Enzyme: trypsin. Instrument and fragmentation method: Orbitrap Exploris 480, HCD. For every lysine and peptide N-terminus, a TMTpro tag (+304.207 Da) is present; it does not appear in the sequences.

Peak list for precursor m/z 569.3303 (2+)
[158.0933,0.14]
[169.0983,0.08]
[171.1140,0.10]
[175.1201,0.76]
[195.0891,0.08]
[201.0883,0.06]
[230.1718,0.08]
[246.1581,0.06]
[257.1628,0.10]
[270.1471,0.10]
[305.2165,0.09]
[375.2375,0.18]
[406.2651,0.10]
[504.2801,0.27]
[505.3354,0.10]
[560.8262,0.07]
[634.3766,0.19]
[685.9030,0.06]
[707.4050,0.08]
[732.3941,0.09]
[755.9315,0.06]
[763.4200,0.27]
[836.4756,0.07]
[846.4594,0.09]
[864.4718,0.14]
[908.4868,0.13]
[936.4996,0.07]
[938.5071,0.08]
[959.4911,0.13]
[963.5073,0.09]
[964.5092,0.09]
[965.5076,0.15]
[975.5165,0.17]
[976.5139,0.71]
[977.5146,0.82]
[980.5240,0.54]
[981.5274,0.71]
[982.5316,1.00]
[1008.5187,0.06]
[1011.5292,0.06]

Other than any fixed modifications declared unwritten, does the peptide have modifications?
No modifications to list.

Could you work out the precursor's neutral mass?
1136.646 Da, from (m/z − 1.00728) × 2.

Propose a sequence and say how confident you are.
TVEETVR
Certainty: 99%

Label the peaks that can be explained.
y1-NH3 = 158.0933, y1 = 175.1201, y2-NH3 = 257.1628, intact tag = 305.2165, y3 = 375.2375, b1 = 406.2651, y4 = 504.2801, b2 = 505.3354, b3 = 634.3766, y6 = 732.3941, b4 = 763.4200, a5 = 836.4756, b5-H2O = 846.4594, b5 = 864.4718

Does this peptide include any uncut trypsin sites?
There are none.